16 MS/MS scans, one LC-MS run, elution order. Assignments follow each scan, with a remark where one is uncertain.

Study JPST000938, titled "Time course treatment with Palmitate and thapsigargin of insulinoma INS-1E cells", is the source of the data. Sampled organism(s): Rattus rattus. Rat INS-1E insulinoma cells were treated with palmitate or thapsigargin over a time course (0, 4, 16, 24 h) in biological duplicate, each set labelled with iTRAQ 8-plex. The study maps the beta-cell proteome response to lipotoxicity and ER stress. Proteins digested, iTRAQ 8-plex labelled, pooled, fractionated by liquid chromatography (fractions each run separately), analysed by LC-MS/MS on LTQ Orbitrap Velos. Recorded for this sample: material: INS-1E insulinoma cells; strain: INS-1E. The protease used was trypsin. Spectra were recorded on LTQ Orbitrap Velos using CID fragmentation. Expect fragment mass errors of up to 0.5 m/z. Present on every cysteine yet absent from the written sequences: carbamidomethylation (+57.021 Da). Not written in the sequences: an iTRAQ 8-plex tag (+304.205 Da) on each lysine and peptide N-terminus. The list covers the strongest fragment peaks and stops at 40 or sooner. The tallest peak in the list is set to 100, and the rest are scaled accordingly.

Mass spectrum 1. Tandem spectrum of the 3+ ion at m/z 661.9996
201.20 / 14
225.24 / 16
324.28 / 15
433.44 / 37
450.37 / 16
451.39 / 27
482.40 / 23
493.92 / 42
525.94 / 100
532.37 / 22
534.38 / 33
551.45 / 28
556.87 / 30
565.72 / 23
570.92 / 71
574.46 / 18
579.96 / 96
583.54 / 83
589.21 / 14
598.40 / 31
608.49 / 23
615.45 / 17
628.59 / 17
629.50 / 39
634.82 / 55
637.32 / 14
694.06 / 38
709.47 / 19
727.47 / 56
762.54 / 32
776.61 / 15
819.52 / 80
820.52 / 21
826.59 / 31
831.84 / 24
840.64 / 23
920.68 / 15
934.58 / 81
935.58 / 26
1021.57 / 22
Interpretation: QVDGDN[+0.9840]SHVEM[+15.9949]K - 0.98
Intensity explained: 69%
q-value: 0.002
Source protein: Transferrin receptor protein 1 (Tfrc, Q99376)
Residues: 28-39
Identified fragments:
324.28 → b3(2+)
433.44 → b1 or y1-H2O
451.39 → y1
482.40 → y5(2+)
525.94 → y6(2+)
532.37 → b2
570.92 → b8-H2O(2+)
574.46 → y7-H2O(2+)
579.96 → b8(2+)
583.54 → y7(2+)
598.40 → y2
629.50 → b9(2+)
694.06 → b10(2+)
709.47 → y3-H2O
727.47 → y3
776.61 → y11(2+)
819.52 → b5
820.52 → b5 isotope
826.59 → y4
934.58 → b6
935.58 → b6 isotope
1021.57 → b7

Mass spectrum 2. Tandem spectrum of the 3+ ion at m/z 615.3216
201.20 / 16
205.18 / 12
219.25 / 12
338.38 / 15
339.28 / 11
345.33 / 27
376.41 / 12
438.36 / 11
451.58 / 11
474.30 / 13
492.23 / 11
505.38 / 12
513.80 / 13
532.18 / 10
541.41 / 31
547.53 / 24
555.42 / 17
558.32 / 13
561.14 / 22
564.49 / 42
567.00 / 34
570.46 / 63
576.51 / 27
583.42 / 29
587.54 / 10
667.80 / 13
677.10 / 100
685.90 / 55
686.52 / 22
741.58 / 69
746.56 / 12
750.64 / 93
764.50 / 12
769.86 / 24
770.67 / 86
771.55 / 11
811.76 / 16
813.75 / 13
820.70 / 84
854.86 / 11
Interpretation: no reliable match

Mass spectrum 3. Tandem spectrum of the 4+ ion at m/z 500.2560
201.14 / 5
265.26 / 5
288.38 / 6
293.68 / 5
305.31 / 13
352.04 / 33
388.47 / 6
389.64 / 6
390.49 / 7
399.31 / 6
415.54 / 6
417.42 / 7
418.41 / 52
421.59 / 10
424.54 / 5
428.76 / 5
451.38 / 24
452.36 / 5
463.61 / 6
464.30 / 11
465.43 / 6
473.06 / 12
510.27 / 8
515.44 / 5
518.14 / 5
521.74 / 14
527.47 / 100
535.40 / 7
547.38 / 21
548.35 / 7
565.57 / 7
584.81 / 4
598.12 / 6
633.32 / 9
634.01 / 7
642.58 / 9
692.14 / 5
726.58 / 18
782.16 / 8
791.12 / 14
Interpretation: LEGED[-18.0106]DPDRSM[+15.9949]K - 0.65 or LEGEDD[-18.0106]PDRSM[+15.9949]K - 0.10 or LEGE[-18.0106]DDPDRSM[+15.9949]K - 0.10
The site of the modification is ambiguous.
Source protein: Chromogranin-A (Chga, P10354)
Residues: 377-388
Identified fragments for the first candidate:
352.04 → y6(3+)
418.41 → b1
421.59 → y4(2+)
451.38 → y1
452.36 → y1 isotope
464.30 → b6-H2O(2+)
473.06 → b6(2+)
521.74 → b7(2+) or y11-H2O(3+)
527.47 → y6(2+)
547.38 → b2
548.35 → b2 isotope
584.81 → y7(2+)
633.32 → y8(2+)
726.58 → y10(2+)
791.12 → y11(2+)

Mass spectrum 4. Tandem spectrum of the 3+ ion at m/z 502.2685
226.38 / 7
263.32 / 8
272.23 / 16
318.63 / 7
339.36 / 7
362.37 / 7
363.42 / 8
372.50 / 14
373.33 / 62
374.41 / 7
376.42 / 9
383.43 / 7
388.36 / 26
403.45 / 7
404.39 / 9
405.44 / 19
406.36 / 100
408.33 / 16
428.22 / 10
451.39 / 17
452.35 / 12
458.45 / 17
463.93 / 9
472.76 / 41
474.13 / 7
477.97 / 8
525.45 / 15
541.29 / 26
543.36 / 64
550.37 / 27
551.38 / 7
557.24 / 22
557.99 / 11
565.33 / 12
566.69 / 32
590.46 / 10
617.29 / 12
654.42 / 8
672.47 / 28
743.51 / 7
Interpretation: TPSN[+0.9840]GAEGLTPR - 0.95
Intensity explained: 63%
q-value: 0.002
Source protein: Cell division cycle 5-like protein (Cdc5l, O08837)
Residues: 415-426
Identified fragments:
272.23 → y2
363.42 → y7-H2O(2+)
372.50 → y7(2+)
373.33 → y3
374.41 → y3 isotope
406.36 → b1
408.33 → b6-H2O(2+)
458.45 → y9(2+)
472.76 → b7-H2O(2+)
543.36 → y5
550.37 → y11(2+)
557.99 → b9-H2O(2+)
566.69 → b9(2+)
590.46 → b3
654.42 → y6-H2O
672.47 → y6
743.51 → y7

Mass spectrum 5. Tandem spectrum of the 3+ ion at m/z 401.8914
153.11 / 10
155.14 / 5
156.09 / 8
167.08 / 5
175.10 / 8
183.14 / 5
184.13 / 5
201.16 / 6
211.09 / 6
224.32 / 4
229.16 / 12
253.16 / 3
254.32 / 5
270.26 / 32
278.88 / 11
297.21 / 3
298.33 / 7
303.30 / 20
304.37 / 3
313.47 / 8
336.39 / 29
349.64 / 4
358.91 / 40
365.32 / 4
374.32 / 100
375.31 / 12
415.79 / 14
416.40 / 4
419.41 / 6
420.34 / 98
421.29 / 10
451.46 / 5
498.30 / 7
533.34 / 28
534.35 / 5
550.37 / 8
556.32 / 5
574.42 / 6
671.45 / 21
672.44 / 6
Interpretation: DID[-18.0106]SLAQR - 0.55 or DIDS[-18.0106]LAQR - 0.35
The site of the modification is ambiguous.
Source protein: Protein ERGIC-53 (Lman1, Q62902)
Residues: 456-463
Identified fragments for the first candidate:
278.88 → y5-H2O(2+)
303.30 → y2
336.39 → y6(2+)
374.32 → y3
375.31 → y3 isotope
415.79 → b5(2+)
420.34 → b1
421.29 → b1 isotope
451.46 → b6(2+)
533.34 → b2
534.35 → b2 isotope
574.42 → y5
671.45 → y6
672.44 → y6 isotope

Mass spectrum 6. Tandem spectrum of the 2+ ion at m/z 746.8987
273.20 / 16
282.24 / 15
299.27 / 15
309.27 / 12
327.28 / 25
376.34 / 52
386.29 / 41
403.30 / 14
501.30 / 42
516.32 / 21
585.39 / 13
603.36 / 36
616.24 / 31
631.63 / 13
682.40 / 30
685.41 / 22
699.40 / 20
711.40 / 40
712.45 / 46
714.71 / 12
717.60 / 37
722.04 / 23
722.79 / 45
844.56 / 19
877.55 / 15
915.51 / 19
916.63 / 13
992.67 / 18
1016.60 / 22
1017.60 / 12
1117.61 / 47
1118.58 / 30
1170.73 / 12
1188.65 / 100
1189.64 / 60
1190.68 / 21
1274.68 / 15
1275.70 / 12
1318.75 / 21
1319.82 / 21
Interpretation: ATTADGS[-18.0106]SILDR - 0.35 or ATTADGSS[-18.0106]ILDR - 0.30 or ATTAD[-18.0106]GSSILDR - 0.15
The site of the modification is ambiguous.
Identified fragments for the first candidate:
273.20 → y2-NH3
376.34 → b1
386.29 → y3-NH3
403.30 → y3
516.32 → y4
585.39 → y5-H2O
603.36 → y5
712.45 → y7-NH3
844.56 → y8
915.51 → y9
916.63 → y9 isotope
1016.60 → y10
1017.60 → y10 isotope
1117.61 → y11
1118.58 → y11 isotope
1318.75 → b11
1319.82 → b11 isotope

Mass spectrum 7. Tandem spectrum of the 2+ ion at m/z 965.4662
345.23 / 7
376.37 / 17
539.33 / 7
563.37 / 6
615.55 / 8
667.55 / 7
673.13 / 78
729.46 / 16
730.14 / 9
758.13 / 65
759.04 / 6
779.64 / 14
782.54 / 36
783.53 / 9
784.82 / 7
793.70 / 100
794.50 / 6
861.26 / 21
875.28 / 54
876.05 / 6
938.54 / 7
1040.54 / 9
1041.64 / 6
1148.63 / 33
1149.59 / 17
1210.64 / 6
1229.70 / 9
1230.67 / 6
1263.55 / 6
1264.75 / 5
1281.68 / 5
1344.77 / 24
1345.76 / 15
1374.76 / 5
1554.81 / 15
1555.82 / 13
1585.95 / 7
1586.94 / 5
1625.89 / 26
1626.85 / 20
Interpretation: AYQDRYQDLGAYY - 0.99
Intensity explained: 80%
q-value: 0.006
Source protein: NADH dehydrogenase [ubiquinone] 1 beta subcomplex subunit 10 (Ndufb10, A6HCX0)
Residues: 138-150
Termini: one end was not made by the enzyme
Identified fragments:
345.23 → y2
376.37 → b1
539.33 → b2
615.55 → b7(2+)
667.55 → b3
673.13 → b8(2+)
729.46 → b9(2+)
758.13 → b10(2+)
782.54 → b4
783.53 → b4 isotope
793.70 → b11(2+)
875.28 → b12(2+)
938.54 → b5
1148.63 → y9
1149.59 → y9 isotope
1229.70 → b7
1230.67 → b7 isotope
1263.55 → y10
1264.75 → y10 isotope
1344.77 → b8
1345.76 → b8 isotope
1374.76 → y11-NH3
1554.81 → y12
1555.82 → y12 isotope
1585.95 → b11
1586.94 → b11 isotope

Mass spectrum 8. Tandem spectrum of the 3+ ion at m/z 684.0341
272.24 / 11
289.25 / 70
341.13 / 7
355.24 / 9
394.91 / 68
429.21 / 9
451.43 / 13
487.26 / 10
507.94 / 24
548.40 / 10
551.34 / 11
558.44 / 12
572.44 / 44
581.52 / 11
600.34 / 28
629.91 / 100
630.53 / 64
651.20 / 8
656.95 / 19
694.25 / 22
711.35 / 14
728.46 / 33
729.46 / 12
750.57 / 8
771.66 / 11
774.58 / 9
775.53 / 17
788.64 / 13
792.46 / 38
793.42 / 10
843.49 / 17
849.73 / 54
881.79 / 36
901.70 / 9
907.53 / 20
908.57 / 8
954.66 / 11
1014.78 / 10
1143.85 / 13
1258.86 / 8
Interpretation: IRVDILEN[+0.9840]QLM[+15.9949]DNR - 0.99
Intensity explained: 63%
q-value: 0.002
Identified fragments:
272.24 → y2-NH3
289.25 → y2
394.91 → b4(2+)
451.43 → b5(2+)
507.94 → b6(2+)
551.34 → y4
572.44 → b7(2+)
629.91 → b8(2+)
694.25 → b9(2+)
750.57 → b10(2+)
771.66 → b4-NH3
775.53 → y6-NH3
788.64 → b4
792.46 → y6
793.42 → y6 isotope
881.79 → b12(2+)
901.70 → b5
907.53 → y7
908.57 → y7 isotope
1014.78 → b6
1143.85 → b7
1258.86 → b8

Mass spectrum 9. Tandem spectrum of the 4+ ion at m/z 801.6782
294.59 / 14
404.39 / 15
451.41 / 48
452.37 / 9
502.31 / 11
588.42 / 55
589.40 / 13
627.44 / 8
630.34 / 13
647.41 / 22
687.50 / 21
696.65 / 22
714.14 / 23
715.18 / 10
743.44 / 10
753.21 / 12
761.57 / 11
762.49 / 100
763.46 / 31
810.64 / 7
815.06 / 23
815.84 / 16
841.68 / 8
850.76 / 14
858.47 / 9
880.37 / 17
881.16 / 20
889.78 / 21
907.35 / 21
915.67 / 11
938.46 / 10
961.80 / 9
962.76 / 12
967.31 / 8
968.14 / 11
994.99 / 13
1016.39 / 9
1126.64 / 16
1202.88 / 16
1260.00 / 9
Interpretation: not identified

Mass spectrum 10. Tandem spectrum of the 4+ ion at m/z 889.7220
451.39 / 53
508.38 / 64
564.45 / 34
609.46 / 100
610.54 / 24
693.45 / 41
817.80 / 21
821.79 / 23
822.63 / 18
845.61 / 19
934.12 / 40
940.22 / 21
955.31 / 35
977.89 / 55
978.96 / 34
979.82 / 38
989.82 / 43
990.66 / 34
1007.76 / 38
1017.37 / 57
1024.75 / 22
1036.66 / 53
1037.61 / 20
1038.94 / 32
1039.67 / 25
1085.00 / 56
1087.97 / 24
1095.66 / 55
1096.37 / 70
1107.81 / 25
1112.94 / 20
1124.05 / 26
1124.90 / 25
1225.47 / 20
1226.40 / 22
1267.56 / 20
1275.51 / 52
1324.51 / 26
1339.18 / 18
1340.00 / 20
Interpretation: ITSGPFEPDLYKSEM[+15.9949]EVQDAELK isolated at M+1 - 0.85
Intensity explained: 21%
Source protein: Proliferation-associated protein 2G4 (Pa2g4, Q6AYD3)
Residues: 333-355
Identified fragments:
451.39 → y1
564.45 → y2
693.45 → y3
1007.76 → y6
1036.66 → b7
1037.61 → b7 isotope
1225.47 → b16(2+)
1324.51 → y17(2+)
1339.18 → b18(2+)

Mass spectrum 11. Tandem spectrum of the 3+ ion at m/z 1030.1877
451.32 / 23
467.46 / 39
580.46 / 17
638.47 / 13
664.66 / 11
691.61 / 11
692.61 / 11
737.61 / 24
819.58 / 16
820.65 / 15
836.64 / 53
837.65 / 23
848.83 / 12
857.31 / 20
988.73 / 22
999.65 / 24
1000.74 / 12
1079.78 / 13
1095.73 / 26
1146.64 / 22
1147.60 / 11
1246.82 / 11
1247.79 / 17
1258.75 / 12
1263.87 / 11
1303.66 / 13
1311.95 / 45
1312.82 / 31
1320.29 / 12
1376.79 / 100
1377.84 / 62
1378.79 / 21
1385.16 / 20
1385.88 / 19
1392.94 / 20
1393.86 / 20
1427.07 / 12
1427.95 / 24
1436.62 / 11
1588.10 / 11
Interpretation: GFEVVYM[+31.9898]TEPIDEYCVQQLK - 0.85
Intensity explained: 28%
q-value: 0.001
Identified fragments:
451.32 → y1
638.47 → b3
692.61 → y3
737.61 → b4
820.65 → y4
836.64 → b5
837.65 → b5 isotope
999.65 → b6
1000.74 → b6 isotope
1079.78 → y6
1392.94 → b9
1393.86 → b9 isotope

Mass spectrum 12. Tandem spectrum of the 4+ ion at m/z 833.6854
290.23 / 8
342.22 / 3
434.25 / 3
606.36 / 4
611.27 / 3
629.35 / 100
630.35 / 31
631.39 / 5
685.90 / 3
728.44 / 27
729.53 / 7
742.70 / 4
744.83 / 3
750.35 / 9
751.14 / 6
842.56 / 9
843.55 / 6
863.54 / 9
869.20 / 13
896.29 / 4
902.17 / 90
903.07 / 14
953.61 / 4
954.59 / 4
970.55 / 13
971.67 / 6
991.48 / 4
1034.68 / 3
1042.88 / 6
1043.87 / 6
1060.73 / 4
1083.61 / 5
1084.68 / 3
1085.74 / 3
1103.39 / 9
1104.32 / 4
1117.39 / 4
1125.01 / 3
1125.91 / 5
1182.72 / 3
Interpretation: EKPYFPIP[+15.9949]EDCTFIQNVPLEDR - 0.20 or EKPYFP[+15.9949]IPEDCTFIQNVPLEDR - 0.10 or EKP[+15.9949]YFPIPEDCTFIQNVPLEDR - 0.05
The site of the modification is ambiguous.
Identified fragments for the first candidate:
290.23 → y2
434.25 → b1
611.27 → y5-H2O
629.35 → y5
630.35 → y5 isotope
685.90 → b6(2+)
728.44 → y6
729.53 → y6 isotope
742.70 → b7(2+)
842.56 → y7
843.55 → y7 isotope
863.54 → b9(2+)
953.61 → y8-NH3
970.55 → y8
971.67 → y8 isotope
1083.61 → y9
1084.68 → y9 isotope
1103.39 → y18(2+)

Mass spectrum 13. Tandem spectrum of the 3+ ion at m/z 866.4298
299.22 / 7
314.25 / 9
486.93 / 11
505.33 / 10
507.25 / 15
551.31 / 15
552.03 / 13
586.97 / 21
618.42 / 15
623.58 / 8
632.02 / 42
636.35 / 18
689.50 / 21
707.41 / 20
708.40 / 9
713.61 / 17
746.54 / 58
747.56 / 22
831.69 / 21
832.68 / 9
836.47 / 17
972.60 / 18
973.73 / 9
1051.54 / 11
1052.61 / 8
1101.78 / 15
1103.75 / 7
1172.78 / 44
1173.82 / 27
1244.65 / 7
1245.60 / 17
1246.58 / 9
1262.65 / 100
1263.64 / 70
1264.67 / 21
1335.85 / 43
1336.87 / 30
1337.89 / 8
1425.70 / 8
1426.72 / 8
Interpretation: EALAGLLEAYPNSQEAENW[+31.9898]R - 0.85
Intensity explained: 85%
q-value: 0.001
Source protein: Microtubule-actin cross-linking factor 1 (Macf1, D3ZHV2)
Residues: 2462-2481
Identified fragments:
486.93 → b7(2+)
505.33 → b2
507.25 → y3
586.97 → b9(2+)
618.42 → b3
632.02 → y10(2+)
636.35 → y4
689.50 → b4
707.41 → y5
708.40 → y5 isotope
713.61 → y11(2+)
746.54 → b5
747.56 → b5 isotope
836.47 → y6
972.60 → b7 or b16-H2O(2+)
1051.54 → y8
1052.61 → y8 isotope
1101.78 → b8
1172.78 → b9
1173.82 → b9 isotope
1244.65 → y10-H2O
1245.60 → y10-NH3
1246.58 → y10-NH3 isotope
1262.65 → y10
1263.64 → y10 isotope
1335.85 → b10
1336.87 → b10 isotope
1425.70 → y11
1426.72 → y11 isotope

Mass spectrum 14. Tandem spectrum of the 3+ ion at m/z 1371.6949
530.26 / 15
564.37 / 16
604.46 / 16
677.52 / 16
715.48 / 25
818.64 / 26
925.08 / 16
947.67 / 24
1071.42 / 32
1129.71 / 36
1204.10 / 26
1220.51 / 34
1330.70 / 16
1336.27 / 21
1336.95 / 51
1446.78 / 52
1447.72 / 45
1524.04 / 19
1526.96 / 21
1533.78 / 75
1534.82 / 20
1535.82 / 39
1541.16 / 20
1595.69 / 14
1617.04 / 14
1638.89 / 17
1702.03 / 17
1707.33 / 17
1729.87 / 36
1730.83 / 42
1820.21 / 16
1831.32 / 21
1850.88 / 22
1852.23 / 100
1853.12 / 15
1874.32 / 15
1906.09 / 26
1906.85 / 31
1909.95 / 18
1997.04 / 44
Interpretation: EM[+15.9949]AQYASNITSVLCQFPSQQIANILDSHAATLNR isolated at M+1 - 0.40 or ESPPLCFASPRPPGRVAPYASASPAPM[+15.9949]RPSTDAAQR - 0.15 or EM[+15.9949]AQYASN[+0.9840]ITSVLCQFPSQQIANILDSHAATLNR - 0.05
Identified fragments for the first candidate:
715.48 → b10(2+)
1541.16 → y28-H2O(2+) or y28-NH3(2+)
1730.83 → y31(2+)
1831.32 → y33-H2O(2+) or y33-NH3(2+)
1852.23 → y17
1853.12 → y17 isotope

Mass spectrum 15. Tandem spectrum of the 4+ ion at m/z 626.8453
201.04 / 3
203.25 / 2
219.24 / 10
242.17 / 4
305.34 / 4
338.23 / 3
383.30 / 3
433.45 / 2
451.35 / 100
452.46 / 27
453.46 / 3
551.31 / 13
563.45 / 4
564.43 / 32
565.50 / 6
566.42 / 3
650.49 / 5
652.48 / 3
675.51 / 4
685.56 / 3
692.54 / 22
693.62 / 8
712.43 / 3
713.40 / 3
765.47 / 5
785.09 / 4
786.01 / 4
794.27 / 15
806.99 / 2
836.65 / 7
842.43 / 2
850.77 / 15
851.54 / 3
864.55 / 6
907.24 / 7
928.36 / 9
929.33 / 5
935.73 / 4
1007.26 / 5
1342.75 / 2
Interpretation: M[+15.9949]VVDAVM[+31.9898]MLDELLQLK - 0.45 or M[+15.9949]VVDAVMM[+31.9898]LDELLQLK - 0.40
The site of the modification is ambiguous.
Identified fragments for the first candidate:
433.45 → y1-H2O
451.35 → y1
452.46 → y1 isotope
551.31 → b2
564.43 → y2
565.50 → y2 isotope
650.49 → b3
675.51 → y3-NH3
692.54 → y3
693.62 → y3 isotope
765.47 → b4
785.09 → b11-H2O(2+)
794.27 → b11(2+)
836.65 → b5
850.77 → b12(2+)
907.24 → b13(2+)
928.36 → y13(2+)
935.73 → b6
1342.75 → b9

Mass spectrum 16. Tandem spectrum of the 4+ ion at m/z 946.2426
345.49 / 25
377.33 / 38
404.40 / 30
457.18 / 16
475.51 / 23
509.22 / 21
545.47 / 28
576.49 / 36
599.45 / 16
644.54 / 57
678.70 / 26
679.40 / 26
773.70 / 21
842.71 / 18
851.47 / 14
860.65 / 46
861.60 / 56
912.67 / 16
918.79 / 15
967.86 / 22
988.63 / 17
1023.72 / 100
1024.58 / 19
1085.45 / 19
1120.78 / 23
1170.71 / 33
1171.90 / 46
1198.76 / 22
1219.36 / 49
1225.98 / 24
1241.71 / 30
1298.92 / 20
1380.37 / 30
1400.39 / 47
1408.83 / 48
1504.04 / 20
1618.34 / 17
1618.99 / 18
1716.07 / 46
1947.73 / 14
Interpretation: VLGPGSDGIVVTW[+31.9898]KDNFDAFYSEVAELGR - 0.80
Identified fragments:
345.49 → y3
404.40 → b1
545.47 → y5
644.54 → y6
773.70 → y7
860.65 → y8
912.67 → b7-H2O
1023.72 → y9
1024.58 → y9 isotope
1170.71 → y10
1241.71 → y11
1298.92 → b11
1380.37 → b20(2+)
1504.04 → y13